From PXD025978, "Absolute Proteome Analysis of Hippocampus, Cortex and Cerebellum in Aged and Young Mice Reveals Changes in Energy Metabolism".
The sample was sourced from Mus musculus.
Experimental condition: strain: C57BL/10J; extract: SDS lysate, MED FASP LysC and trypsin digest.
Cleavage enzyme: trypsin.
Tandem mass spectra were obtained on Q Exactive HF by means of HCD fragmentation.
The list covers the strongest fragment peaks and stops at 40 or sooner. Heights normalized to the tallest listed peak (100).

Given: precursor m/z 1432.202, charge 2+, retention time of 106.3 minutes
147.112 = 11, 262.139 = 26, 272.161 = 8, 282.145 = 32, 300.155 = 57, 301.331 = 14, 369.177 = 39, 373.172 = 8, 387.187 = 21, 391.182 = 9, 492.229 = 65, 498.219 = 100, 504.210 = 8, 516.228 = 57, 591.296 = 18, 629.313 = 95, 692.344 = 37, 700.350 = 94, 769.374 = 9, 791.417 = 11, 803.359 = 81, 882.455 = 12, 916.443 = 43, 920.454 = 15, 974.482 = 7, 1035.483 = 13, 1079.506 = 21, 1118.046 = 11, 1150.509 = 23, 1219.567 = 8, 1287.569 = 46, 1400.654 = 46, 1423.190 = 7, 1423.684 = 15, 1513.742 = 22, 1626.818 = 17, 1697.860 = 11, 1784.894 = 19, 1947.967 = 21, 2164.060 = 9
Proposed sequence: [Acetyl]-ASVSELACIYSALILHDDEVTVTEDK (secure, 99%)
Modified residues: acetylation on the N-terminus; Calculated monoisotopic mass: 2862.3845 Da; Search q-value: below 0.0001; Taxon: Mus musculus; Observed mass: 2862.389 Da; Stretches of unproven order: A1-V3
Annotated peaks:
498.219: b(5)-H2O
629.313: b(6)
700.350: b(7)
803.359: b(8)
492.229: y(4)
516.228: b(5)
300.155: b(3)
1287.569: y(11)
1400.654: y(12)
916.443: b(9)
369.177: b(4)-H2O
692.344: y(6)
282.145: b(3)-H2O
262.139: y(2)
1150.509: y(10)
1513.742: y(13)
1947.967: y(17)
1079.506: b(10)
387.187: b(4)
1784.894: y(16)
591.296: y(5)
1626.818: y(14)
920.454: y(8)
1423.684: prec-NH3²⁺
1035.483: y(9)
791.417: y(7)
147.112: y(1)
1697.860: y(15)
1118.046: y(20)²⁺
2164.060: y(19)
391.182: y(3)
1219.567: b(12)-H2O
373.172: y(3)-H2O
272.161: a(3)
974.482: y(17)²⁺
1423.190: prec-H2O²⁺